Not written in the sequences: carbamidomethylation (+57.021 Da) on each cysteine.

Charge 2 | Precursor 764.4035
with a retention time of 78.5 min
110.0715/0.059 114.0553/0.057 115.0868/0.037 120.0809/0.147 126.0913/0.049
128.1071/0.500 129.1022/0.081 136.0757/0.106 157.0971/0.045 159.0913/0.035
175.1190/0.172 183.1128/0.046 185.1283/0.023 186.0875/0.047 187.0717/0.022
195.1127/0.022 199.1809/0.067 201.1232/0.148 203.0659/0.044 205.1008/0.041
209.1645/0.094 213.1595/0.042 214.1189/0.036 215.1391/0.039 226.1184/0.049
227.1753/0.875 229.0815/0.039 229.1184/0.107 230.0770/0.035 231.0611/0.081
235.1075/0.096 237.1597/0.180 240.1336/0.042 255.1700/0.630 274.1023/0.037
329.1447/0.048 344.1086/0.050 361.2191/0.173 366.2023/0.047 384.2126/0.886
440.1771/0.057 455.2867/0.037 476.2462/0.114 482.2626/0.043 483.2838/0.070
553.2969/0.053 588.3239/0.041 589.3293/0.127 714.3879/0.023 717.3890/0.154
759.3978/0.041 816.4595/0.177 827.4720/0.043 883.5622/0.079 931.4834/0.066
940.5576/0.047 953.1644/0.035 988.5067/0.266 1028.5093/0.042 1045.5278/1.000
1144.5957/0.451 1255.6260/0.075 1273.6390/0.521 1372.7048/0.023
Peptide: (+42.01)-LVEVGGDVQLDSVR [99%]
Precursor mass error: -1.0 ppm; Protein: Galectin-7 (LGALS7, P47929); Protein positions: 121-134; Order not shown by the fragments: S12-V13
Fragment assignments:
a1 128.1071
int VG-CO 129.1022
int VG 157.0971
y1 175.1190
int VE-CO 201.1232
int DS 203.0659
int VGG 214.1189
a2 227.1753
int VE 229.1184
int GGD 230.0770
b2-H2O 237.1597
b2 255.1700
int VGGD 329.1447
y3 361.2191
b3-H2O 366.2023
b3 384.2126
a4 455.2867
y4 476.2462
b4 483.2838
y5 589.3293
y6 717.3890
y7 816.4595
y8 931.4834
y9 988.5067
y10-NH3 1028.5093
y10 1045.5278
y11 1144.5957
y12-H2O 1255.6260
y12 1273.6390
y13 1372.7048

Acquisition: In terms of species, the sample is from Homo sapiens. Digestion was done with trypsin. Fragmentation: HCD.